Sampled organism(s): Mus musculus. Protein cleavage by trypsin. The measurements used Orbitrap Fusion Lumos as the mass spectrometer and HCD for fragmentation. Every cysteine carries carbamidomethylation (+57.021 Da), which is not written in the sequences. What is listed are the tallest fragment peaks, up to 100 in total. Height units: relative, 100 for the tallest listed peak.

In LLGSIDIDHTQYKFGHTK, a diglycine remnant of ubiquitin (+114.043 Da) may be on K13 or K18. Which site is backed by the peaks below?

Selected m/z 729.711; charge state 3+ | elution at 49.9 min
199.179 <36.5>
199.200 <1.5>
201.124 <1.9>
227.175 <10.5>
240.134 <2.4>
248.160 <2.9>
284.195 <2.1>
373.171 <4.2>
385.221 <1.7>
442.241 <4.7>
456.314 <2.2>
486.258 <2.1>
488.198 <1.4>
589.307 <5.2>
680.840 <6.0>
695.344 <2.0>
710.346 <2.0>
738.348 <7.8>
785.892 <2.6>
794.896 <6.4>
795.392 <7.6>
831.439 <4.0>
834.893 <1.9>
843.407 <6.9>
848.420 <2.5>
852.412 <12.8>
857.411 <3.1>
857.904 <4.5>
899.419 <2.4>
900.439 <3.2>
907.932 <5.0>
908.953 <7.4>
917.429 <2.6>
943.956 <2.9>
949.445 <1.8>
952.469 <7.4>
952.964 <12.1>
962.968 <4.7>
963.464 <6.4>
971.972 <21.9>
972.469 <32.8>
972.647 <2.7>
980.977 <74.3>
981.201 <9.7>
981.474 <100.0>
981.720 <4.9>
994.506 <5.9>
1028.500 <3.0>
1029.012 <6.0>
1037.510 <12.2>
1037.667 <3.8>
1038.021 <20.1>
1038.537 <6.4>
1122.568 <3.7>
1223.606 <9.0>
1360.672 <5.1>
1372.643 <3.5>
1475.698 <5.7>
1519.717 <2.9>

The location is K13: LLGSIDIDHTQYK[GG]FGHTK. The ions y2 at 248.160, y4 at 442.241 and y5 at 589.307 fit K13 and not K18.

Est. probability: 0.99
Peak labels:
199.179: a2
201.124: int SI
227.175: b2
248.160: y2
284.195: b3
373.171: int GSID
385.221: y3
442.241: y4
589.307: y5
680.840: y10 2+
738.348: y11 2+
785.892: y12-H2O 2+
794.896: y12 2+
795.392: y12 2+ isotope
831.439: y6
843.407: y13-H2O 2+
852.412: y13 2+
900.439: y14-NH3 2+
908.953: y14 2+
943.956: y15-NH3 2+
952.469: y15 2+
952.964: y15 2+ isotope
971.972: y16-H2O 2+
972.469: y16-NH3 2+
980.977: y16 2+
981.474: y16 2+ isotope
994.506: y7
1028.500: y17-H2O 2+
1029.012: y17-NH3 2+
1037.510: y17 2+
1038.021: y17 2+ isotope
1122.568: y8
1223.606: y9
1360.672: y10
1475.698: y11